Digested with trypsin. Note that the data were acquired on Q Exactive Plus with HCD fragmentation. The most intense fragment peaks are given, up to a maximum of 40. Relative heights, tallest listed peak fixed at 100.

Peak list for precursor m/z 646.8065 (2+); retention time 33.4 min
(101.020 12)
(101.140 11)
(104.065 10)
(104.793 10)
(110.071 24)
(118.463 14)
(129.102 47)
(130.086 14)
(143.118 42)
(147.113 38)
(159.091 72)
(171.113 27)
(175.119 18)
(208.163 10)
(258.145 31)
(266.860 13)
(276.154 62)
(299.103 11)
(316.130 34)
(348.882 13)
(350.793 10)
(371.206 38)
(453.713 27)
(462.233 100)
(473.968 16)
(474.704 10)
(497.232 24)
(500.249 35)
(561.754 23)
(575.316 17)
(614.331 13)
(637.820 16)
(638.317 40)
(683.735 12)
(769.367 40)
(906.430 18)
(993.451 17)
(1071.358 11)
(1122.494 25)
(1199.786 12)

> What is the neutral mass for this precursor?
1291.598 Da, where the mass equals 2 times (m/z − 1.00728).

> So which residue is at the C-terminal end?
Arginine (R).

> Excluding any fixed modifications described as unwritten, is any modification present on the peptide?
No, none.

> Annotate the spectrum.
175.12 is y1 | 638.32 is y5 | 769.37 is y6 | 906.43 is y7 | 453.71 is y7^2 | 993.45 is y8 | 497.23 is y8^2 | 1122.49 is y9 | 561.75 is y9^2 | 171.11 is b2 | 143.12 is a2 | 110.07 is immonium H

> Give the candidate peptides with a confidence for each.
AVESHMQSFTR (secure)

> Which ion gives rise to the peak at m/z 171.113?
For m/z 171.113, the assignment is b2: the first 2 residues (AV), charge 1+.

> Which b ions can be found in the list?
b2.